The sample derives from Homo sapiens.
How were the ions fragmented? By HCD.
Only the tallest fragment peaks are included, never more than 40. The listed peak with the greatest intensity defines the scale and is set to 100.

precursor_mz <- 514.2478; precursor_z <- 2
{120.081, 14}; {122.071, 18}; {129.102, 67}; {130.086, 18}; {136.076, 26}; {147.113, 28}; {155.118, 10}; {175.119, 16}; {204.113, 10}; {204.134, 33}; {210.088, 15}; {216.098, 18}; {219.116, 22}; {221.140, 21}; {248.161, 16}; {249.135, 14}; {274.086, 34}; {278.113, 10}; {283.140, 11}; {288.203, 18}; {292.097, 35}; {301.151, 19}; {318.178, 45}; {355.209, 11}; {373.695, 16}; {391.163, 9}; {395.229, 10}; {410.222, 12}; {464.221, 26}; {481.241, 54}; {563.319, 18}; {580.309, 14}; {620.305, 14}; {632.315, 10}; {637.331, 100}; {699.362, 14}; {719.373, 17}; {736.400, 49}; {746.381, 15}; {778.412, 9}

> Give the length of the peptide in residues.
Peptide length = 10 residues.

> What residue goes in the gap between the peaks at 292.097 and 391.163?
Peak-to-peak difference 99.066; matches valine (V), residue mass 99.068.

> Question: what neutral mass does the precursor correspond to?
The value is 1026.481 Da, the product of (m/z − 1.00728) and 2.

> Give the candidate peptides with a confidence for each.
GSM(+15.99)VGVYNGK, near certain, 99%

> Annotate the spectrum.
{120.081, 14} none; {122.071, 18} none; {129.102, 67} y1-H2O; {130.086, 18} y1-NH3; {136.076, 26} Y immonium; {147.113, 28} y1; {155.118, 10} none; {175.119, 16} none; {204.113, 10} none; {204.134, 33} y2; {210.088, 15} none; {216.098, 18} none; {219.116, 22} none; {221.140, 21} none; {248.161, 16} none; {249.135, 14} none; {274.086, 34} b3-H2O; {278.113, 10} internal YN; {283.140, 11} none; {288.203, 18} none; {292.097, 35} b3; {301.151, 19} y3-NH3; {318.178, 45} y3; {355.209, 11} none; {373.695, 16} none; {391.163, 9} b4; {395.229, 10} none; {410.222, 12} none; {464.221, 26} none; {481.241, 54} y4; {563.319, 18} none; {580.309, 14} y5; {620.305, 14} y6-NH3; {632.315, 10} none; {637.331, 100} y6; {699.362, 14} none; {719.373, 17} y7-NH3; {736.400, 49} y7; {746.381, 15} none; {778.412, 9} none

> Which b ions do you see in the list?
b3 and b4.

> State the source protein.
Small ribosomal subunit protein uS19 (RPS15, P62841), residues 91 to 100.

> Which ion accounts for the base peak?
What appears at m/z 637.331 is y6, namely the last 6 residues (GVYNGK), charge 1+.

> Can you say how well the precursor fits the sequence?
Calc. m/z 514.2475, error +0.6 ppm.